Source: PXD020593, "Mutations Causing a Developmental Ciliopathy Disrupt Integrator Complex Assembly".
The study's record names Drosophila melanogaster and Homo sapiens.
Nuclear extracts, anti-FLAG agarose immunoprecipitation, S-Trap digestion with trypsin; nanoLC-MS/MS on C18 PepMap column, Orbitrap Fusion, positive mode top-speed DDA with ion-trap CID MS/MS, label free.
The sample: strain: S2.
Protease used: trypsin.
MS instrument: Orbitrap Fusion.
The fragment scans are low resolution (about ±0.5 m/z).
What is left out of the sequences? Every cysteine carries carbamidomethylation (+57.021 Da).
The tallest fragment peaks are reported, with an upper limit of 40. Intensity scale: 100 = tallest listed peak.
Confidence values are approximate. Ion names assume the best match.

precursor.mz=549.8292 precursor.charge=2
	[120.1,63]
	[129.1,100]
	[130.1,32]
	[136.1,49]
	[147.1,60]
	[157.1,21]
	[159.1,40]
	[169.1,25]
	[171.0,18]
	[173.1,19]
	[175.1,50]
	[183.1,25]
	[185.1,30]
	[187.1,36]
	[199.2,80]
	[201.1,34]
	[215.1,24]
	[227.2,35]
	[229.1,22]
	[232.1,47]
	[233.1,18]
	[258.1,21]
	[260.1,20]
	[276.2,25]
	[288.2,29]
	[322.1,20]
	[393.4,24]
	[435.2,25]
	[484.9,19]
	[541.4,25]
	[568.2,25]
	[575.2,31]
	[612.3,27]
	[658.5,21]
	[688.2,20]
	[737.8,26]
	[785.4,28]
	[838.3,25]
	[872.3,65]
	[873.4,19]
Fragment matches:
ion	m/z
y1	147.1
y6	575.2
y6++	288.2
y7	688.2
y8	785.4
y9	872.3
b2	227.2
y1-H2O	129.1
y2-NH3	258.1
a2	199.2
y8++ or b4-H2O	393.4
y9 iso1	873.4
Peptide candidates:
* LISPISVGGQK - 99%
PTMs: none | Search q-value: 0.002 | Measured neutral mass: 1097.644 Da